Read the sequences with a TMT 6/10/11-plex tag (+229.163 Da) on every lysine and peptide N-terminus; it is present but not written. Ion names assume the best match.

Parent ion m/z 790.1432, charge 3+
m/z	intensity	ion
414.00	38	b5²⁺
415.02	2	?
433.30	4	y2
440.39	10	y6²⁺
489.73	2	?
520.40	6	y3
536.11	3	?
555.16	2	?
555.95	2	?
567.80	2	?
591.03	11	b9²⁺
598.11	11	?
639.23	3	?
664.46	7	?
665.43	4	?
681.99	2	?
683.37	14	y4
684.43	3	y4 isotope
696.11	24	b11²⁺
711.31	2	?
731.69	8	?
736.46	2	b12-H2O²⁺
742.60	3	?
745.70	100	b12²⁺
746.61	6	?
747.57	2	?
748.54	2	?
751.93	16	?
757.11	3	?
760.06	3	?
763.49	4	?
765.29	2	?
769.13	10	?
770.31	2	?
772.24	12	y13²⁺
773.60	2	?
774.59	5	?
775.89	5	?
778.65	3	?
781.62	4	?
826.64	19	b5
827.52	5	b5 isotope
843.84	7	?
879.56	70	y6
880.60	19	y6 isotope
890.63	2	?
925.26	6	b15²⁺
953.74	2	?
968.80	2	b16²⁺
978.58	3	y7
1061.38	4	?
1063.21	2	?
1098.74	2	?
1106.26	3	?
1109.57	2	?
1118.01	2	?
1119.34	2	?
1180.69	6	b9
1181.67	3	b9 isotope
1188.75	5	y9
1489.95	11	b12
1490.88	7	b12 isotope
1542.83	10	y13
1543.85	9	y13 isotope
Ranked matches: {"RLVLDPGEAPLVPVYSGK": "99%"}
Modifications: only the fixed ones | Chemical formula: C104[13C]8H184N24[15N]2O29 | Theoretical neutral mass: 2367.3932 Da | Mass error: +6.2 ppm | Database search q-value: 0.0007 | Observed mass: 2367.408 Da | Order not fixed by the main ion series: R1-D5, P6-A9, P10-L11, P13-V14, G17-K18

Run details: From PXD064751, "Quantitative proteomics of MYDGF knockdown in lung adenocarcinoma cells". The sample under study is from Homo sapiens. Digestion enzyme: trypsin. Tandem mass spectra were obtained on Orbitrap Fusion Lumos by means of CID fragmentation. Fragment tolerance: 0.5 m/z.